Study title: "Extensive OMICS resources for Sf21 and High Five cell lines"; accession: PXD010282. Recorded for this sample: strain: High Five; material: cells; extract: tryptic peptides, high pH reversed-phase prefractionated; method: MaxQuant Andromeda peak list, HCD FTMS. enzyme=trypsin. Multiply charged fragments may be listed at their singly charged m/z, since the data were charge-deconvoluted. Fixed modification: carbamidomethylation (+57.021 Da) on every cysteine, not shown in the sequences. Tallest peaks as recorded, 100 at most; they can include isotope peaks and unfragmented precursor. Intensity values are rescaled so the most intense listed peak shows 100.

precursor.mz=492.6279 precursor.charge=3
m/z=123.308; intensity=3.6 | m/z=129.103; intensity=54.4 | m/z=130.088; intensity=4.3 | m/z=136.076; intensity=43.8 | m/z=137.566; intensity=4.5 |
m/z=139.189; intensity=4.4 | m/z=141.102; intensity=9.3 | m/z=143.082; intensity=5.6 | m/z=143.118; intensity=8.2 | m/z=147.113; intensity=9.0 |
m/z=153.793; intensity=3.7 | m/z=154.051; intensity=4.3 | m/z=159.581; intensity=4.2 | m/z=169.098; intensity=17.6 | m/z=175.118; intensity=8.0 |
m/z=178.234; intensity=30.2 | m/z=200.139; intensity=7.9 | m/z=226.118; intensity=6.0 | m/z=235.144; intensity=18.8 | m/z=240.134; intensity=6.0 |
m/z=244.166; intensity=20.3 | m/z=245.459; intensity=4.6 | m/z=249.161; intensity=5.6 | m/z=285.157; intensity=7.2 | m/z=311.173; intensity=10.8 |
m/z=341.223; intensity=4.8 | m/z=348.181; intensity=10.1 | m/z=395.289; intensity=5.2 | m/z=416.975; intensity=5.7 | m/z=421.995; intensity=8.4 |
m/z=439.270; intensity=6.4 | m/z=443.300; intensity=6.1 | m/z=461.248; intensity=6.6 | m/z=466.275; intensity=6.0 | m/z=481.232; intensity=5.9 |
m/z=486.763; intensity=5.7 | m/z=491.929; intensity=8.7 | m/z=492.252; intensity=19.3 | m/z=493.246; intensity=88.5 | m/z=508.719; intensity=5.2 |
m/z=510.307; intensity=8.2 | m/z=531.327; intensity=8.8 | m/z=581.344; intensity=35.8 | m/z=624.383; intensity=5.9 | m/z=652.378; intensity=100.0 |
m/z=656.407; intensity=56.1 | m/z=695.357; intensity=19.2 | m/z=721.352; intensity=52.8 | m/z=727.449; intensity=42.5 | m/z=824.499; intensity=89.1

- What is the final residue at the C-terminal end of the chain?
  The residue is lysine (K).

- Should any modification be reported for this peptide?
  None.

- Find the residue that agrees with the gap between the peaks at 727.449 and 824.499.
  Between the peaks lies a gap of 97.050, matching proline (P), for which the residue mass is 97.053.

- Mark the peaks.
  - 147.113: y1 +K
- 244.166: y2 +P
- 443.300: y4 +AK
- 656.407: y7 +GGV
- 727.449: y8 +A
- 824.499: y9 +P
- 143.082: b2 +AA
- 439.270: b5 +AKP
- 510.307: b6 +A
- 581.344: b7 +A
- 652.378: b8 +A
- 129.103: y1-H2O
- 130.088: y1-NH3
- 624.383: a8
- 141.102: int. PA-CO
- 169.098: int. PA
- 200.139: int. AK
- 226.118: int. PAG
- 240.134: int. PAA
- 285.157: int. AGGV
- 311.173: int. PAAA

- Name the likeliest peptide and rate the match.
  AAAKPAAAPAGGVAKPK
Conf.: 0.99

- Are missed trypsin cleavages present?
  None present.

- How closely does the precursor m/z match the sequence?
  Calculation gives m/z 492.6279, hence an error of -0.1 ppm.

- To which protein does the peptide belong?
  Large ribosomal subunit protein eL6 (LOC113503104, A0A7E5WJ27, Trichoplusia ni), residues 8 to 24.

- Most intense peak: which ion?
  For m/z 652.378, the assignment is b8: the first 8 residues (AAAKPAAA), charge 1+.